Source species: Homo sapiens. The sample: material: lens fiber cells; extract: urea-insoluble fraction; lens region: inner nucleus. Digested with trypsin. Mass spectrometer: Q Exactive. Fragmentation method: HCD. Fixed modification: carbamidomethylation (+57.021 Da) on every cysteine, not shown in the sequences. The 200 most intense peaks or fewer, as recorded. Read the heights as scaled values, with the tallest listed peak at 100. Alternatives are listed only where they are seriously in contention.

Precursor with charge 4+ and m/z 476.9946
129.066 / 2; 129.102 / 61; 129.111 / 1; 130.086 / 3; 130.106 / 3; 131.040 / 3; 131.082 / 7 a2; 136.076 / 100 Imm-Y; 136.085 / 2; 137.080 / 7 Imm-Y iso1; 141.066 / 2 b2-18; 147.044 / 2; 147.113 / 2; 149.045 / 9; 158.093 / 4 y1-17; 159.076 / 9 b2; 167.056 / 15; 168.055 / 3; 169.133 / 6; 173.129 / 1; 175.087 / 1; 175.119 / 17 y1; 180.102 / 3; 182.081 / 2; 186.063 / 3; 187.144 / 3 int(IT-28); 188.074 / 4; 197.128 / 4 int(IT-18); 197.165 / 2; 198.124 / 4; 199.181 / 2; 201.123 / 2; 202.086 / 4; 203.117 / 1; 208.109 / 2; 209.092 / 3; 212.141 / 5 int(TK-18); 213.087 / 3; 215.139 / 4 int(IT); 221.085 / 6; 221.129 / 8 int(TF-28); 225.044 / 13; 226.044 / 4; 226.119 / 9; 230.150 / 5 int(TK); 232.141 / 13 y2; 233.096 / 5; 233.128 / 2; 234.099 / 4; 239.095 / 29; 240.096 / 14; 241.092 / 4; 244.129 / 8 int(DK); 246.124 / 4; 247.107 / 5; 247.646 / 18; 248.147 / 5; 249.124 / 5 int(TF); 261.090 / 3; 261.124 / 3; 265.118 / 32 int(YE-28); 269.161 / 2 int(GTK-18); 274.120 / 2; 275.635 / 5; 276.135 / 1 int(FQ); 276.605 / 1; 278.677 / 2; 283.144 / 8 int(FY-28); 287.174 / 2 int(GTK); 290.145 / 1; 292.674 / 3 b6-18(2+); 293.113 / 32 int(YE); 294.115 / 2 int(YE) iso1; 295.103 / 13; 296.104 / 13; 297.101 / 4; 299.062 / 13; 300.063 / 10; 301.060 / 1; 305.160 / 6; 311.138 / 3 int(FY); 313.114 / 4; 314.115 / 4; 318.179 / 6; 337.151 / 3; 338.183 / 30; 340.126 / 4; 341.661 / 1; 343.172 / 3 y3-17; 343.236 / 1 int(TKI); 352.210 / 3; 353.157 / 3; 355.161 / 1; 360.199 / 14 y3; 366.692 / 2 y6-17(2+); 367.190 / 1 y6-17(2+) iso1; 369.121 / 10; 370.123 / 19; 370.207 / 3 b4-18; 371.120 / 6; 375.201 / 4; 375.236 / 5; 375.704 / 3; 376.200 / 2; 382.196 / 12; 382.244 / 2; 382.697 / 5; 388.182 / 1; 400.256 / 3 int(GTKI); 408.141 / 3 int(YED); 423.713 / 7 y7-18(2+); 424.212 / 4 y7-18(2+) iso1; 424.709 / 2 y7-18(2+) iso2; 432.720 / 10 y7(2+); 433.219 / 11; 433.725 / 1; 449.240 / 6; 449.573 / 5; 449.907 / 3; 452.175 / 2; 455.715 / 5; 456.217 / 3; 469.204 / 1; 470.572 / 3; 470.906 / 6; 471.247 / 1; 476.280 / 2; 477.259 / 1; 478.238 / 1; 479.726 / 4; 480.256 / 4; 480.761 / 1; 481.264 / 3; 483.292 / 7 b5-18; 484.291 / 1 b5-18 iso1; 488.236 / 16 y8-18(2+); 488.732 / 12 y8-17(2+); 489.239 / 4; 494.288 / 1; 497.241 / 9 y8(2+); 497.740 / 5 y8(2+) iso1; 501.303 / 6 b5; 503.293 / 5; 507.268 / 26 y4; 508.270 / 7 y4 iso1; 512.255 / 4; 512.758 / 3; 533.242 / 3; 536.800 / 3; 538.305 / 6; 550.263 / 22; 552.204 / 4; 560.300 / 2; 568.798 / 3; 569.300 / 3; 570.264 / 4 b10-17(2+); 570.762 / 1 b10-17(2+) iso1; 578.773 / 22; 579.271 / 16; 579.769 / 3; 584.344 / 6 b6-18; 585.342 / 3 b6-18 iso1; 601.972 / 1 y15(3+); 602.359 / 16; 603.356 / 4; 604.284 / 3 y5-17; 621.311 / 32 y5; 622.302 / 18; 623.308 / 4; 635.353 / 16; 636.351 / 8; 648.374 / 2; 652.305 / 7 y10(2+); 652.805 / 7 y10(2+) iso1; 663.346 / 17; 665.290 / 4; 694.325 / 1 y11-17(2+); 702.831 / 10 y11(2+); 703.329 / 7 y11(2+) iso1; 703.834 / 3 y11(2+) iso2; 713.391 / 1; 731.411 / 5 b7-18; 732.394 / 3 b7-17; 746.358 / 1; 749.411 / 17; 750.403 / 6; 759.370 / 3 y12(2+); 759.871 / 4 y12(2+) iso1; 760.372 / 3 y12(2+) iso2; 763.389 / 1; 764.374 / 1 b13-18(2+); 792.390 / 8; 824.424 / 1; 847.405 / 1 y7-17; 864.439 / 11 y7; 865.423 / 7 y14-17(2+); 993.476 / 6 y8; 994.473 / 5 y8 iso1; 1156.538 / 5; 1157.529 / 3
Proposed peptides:
  TGTKITFYEDKNFQGR (prob. 99%)
PTMs: none | Monoisotopic mass: 1903.9428 Da | Precursor mass error: +3.4 ppm | Intensity explained: 42% | Cleavages seen: 12 of 15 | Protein match: Gamma-crystallin S (CRYGS, P22914) | Taxon: Homo sapiens